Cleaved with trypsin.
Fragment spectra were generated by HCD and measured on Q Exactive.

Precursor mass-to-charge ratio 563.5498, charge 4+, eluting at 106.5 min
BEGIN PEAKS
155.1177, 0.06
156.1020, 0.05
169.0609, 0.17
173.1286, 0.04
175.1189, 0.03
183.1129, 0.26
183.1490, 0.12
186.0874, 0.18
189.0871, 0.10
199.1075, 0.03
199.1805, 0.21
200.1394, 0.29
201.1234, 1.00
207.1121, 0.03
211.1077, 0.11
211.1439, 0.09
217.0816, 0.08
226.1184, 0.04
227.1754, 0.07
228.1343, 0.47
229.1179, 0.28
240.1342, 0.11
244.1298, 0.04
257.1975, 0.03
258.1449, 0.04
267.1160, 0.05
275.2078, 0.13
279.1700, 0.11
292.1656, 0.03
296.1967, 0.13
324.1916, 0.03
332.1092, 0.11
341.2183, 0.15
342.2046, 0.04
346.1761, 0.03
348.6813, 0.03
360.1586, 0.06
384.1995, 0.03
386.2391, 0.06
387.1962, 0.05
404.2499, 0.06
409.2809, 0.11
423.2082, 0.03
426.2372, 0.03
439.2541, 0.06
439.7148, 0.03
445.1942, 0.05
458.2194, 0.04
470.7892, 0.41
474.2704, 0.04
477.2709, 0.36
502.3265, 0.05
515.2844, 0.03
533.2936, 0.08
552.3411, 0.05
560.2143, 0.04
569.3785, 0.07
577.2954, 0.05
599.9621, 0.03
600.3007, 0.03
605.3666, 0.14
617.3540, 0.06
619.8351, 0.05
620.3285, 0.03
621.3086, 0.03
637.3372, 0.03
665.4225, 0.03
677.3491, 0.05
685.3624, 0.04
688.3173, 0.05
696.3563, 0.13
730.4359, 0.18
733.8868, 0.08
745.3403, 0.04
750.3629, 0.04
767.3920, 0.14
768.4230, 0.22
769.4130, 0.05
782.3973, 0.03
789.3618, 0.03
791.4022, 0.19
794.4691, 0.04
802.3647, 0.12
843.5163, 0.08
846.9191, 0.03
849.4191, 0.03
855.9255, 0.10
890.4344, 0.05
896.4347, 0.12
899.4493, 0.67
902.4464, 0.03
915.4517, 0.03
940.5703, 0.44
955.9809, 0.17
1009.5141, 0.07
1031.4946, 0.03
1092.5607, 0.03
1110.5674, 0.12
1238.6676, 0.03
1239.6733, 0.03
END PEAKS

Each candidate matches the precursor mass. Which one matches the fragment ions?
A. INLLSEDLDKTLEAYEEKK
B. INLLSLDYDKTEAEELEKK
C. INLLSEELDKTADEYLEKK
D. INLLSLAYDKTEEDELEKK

Selected: A, INLLSEDLDKTLEAYEEKK.

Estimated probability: 99%
Fragment assignments: y2 +KK 275.21 | y3 +E 404.25 | y4 +E 533.29 | y5 +Y 696.36 | y5²⁺ 348.68 | y6 +A 767.39 | y6²⁺ 384.20 | y7 +E 896.43 | y8 +L 1009.51 | y9 +T 1110.57 | y10 +K 1238.67 | y10²⁺ 619.84 | y11²⁺ +D 677.35 | y12²⁺ +L 733.89 | y13²⁺ +D 791.40 | y14²⁺ +E 855.93 | y15²⁺ +S 899.45 | y15³⁺ 599.96 | y16²⁺ +L 955.98 | b2 +IN 228.13 | b3 +L 341.22 | y2-H2O 257.20 | y3-H2O 386.24 | y4-H2O 515.28 | y4-H2O²⁺ 258.14 | y6-NH3 750.36 | y7-H2O²⁺ 439.71 | y9-H2O 1092.56 | y13-H2O²⁺ 782.40 | y14-H2O²⁺ 846.92 | y15-H2O²⁺ 890.43 | b2-NH3 211.11 | b3-NH3 324.19 | b14-H2O²⁺ 769.41 | a2 200.14 | int SED 332.11 | int LSED 445.19 | y15³⁺ 13C 600.30 | y10 13C 1239.67